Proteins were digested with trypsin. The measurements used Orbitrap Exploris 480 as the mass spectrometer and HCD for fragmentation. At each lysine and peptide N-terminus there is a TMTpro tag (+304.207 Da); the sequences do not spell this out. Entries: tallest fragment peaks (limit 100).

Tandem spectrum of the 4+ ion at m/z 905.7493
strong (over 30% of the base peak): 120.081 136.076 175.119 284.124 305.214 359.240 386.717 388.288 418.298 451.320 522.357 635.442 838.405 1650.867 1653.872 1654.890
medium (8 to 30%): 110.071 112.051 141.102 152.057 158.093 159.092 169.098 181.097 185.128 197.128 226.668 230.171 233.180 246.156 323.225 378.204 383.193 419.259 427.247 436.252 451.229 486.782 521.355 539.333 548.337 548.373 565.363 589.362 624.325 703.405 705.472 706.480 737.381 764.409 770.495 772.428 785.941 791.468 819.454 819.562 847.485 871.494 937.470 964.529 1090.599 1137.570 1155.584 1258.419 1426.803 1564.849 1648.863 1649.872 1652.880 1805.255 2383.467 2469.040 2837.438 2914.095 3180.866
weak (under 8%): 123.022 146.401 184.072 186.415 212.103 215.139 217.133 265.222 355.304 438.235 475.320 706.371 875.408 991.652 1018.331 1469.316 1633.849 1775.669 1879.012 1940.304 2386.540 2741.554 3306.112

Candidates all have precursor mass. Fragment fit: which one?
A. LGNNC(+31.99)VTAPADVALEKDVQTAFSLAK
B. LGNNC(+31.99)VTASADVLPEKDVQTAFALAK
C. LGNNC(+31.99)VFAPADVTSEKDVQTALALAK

LGNNC(+31.99)VFAPADVTSEKDVQTALALAK, choice C.

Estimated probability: 0.90
Peak assignments: 120.081 (imm F); 284.124 (internal-PAD); 305.214 (cleaved tag); 383.193 (internal-PADV); 418.298 (b1); 451.320 (y1); 475.320 (b2); 522.357 (y2); 589.362 (b3); 635.442 (y3); 703.405 (b4); 706.480 (y4); 764.409 (internal-SEKD); 819.562 (y5); 838.405 (b5); 937.470 (b6); 991.652 (y7); 1137.570 (b8-H2O); 1155.584 (b8)